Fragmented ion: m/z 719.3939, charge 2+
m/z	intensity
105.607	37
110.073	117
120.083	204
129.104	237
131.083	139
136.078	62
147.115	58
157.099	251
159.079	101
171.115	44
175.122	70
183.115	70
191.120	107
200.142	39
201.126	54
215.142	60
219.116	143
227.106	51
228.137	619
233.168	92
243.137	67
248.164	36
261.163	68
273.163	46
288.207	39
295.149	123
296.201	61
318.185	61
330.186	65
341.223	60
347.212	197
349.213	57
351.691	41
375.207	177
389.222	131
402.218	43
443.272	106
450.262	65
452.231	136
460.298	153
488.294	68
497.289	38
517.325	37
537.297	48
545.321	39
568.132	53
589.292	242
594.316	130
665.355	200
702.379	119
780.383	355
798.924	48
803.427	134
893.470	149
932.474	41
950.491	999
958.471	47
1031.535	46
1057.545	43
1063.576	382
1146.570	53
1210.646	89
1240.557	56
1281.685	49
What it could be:
  GVAFLGIDAGSTTTK, 0.99
Molecular formula: C63H104N16O22
Mass error: +15.4 ppm
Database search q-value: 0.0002
Measured neutral mass: 1436.773 Da
Residues whose order the peaks leave open: G1-V2
Assigned peaks: 120.083: F immonium | 129.104: a2+ | 147.115: y1+ | 157.099: b2+ | 171.115: internal VA | 191.120: internal AF-CO | 200.142: a3+ | 219.116: internal AF | 228.137: b3+ | 233.168: internal FL-CO | 248.164: y2+ | 261.163: internal FL | 318.185: internal VAF | 347.212: a4+ | 349.213: y3+ | 375.207: b4+ | 389.222: internal AFLG | 450.262: y4+ | 460.298: a5+ | 488.294: b5+ | 537.297: y5+ | 594.316: y6+ | 665.355: y7+ | 780.383: y8+ | 893.470: y9+ | 932.474: y10-H2O+ | 950.491: y10+ | 1063.576: y11+ | 1210.646: y12+ | 1281.685: y13+
Probably mixed in: SATDNAHSIIDDLTIHYNR (3+), giving 159.079: b2+ | 175.122: y1+ | 452.231: y3+ | 589.292: y4+ | 702.379: y5+ | 803.427: y6+ | 1031.535: y8+ | 1146.570: y9+ | 1240.557: b12+

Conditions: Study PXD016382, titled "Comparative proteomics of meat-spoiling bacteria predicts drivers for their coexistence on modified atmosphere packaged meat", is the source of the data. Conditions of this sample: material: bacterial cells; medium: meat simulation medium; time: exponential growth phase. The enzyme used for digestion was trypsin. These are HCD spectra acquired on Q Exactive HF-X.